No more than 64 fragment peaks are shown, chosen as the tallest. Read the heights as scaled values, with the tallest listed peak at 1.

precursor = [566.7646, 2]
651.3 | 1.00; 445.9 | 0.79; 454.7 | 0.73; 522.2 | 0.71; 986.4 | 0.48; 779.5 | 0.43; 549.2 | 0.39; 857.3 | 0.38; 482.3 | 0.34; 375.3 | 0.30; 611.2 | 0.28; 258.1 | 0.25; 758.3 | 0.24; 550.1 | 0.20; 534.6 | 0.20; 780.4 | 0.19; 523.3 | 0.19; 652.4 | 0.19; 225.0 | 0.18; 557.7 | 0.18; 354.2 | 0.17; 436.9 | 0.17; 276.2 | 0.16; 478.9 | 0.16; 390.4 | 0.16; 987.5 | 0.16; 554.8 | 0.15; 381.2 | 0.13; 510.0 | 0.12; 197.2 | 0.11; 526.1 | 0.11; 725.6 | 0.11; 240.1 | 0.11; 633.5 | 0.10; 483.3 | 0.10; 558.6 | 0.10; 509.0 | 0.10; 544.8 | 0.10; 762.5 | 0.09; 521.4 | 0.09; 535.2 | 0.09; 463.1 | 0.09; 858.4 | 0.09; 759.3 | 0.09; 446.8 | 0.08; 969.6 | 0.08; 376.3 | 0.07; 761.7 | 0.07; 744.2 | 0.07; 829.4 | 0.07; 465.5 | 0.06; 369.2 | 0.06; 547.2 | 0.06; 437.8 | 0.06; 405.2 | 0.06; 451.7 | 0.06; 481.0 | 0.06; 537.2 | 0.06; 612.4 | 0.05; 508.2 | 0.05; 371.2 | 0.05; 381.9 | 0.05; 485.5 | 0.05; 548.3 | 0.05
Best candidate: [-17.0265]-QIEQEM[+15.9949]VEK, 99%
Error: +2.5 ppm
Intensity explained: 60%
Cleavages seen: 7 of 8
Neutral mass: 1131.515 Da
Order taken from the database: Q1-I2
Fragment assignments:
197.2	a2
225.0	b2
276.2	y2
354.2	b3
375.3	y3
376.3	y3+i
390.4	y6²⁺
454.7	y7²⁺
482.3	b4
483.3	b4+i
522.2	y4
523.3	y4+i
557.7	p-H2O²⁺
611.2	b5
612.4	b5+i
651.3	y5
652.4	y5+i
758.3	b6
759.3	b6+i
779.5	y6
780.4	y6+i
829.4	a7
857.3	b7
858.4	b7+i
986.4	b8
987.5	b8+i

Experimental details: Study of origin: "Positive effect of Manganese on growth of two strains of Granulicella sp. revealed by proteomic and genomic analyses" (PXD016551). organism=Granulicella sp. Recorded for this sample: strain: WH15; genome: CP042596; material: cells (cytosolic protein extract); time: day 4 of growth; medium: PSYL5 medium. Cleaved with trypsin. Instrument and fragmentation method: LTQ Orbitrap Velos, CID. Fragments were measured at unit resolution, so match them within 0.5 m/z.